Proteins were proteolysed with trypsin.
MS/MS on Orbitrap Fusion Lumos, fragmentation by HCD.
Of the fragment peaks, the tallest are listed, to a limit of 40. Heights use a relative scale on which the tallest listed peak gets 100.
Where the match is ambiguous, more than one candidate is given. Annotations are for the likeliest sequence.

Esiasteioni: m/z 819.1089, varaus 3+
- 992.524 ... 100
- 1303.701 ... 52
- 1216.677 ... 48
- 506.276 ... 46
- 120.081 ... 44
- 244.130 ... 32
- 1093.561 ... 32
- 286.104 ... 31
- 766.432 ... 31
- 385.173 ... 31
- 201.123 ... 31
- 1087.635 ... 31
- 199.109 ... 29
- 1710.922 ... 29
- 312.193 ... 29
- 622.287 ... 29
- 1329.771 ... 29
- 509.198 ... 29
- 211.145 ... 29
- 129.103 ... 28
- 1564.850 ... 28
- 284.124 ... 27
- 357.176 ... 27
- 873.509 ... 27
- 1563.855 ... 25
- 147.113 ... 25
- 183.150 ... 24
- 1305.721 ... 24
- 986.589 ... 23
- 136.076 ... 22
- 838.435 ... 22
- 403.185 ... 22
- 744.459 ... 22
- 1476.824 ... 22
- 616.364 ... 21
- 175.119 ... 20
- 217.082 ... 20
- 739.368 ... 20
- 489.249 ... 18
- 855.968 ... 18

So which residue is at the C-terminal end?
K, that is, lysine.

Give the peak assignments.
147.113 -> y1+, 616.364 -> y5+, 744.459 -> y6+, 873.509 -> y7+, 986.589 -> y8+, 1087.635 -> y9+, 1216.677 -> y10+, 1329.771 -> y11+, 1476.824 -> y12+, 1563.855 -> y13+, 1710.922 -> y14+, 855.968 -> y14++, 244.130 -> b3+, 129.103 -> y1-H2O+, 357.176 -> internal NEL, 403.185 -> internal VTDS, 120.081 -> immonium F, 1564.850 -> y13+ 13C

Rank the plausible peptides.
SGVTDSVVFSFLETLEKNELLK - almost certain

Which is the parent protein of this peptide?
CRM domain-containing protein (AN1_LOCUS20767, A0A654FWU6), residues 180 to 201 (not unique: other genes encoding it, 1).

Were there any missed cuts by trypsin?
It contains 1, located after K17.